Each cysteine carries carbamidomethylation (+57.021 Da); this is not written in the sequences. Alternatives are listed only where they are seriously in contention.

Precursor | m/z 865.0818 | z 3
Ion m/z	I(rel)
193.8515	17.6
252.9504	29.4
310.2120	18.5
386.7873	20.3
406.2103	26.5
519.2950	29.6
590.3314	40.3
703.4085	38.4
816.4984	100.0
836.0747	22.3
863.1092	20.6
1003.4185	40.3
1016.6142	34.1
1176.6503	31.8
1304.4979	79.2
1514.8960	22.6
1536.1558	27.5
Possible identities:
#1 ITLQDSDDDADDLCTVIIALMQK: 0.90
Molecular formula: C108H181N27O42S2; Calculated monoisotopic mass: 2592.2299 Da; Precursor error: -2.4 ppm; Share of listed intensity explained: 73%; Bonds covered: 9 of 22; Source protein: Uncharacterized protein (NEMVEDRAFT_v1g243450, A7S7W7); Location: 367-389; Organism: Nematostella vectensis; Precursor neutral mass: 2592.224 Da; Stretches of unproven order: I1-D9, A10-D12, T15-V16, M21-K23
Fragment annotation: 310.21 is b3-H2O, 406.21 is y3, 519.30 is y4, 590.33 is y5, 703.41 is y6, 816.50 is y7, 1003.42 is b9, 1016.61 is y9, 1176.65 is y10, 1304.50 is b12

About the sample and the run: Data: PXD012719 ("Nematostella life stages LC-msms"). The sample derives from Nematostella vectensis. The protease used was trypsin. Source instrument: Q Exactive. Charge deconvolution was applied to those fragments whose charge was readable.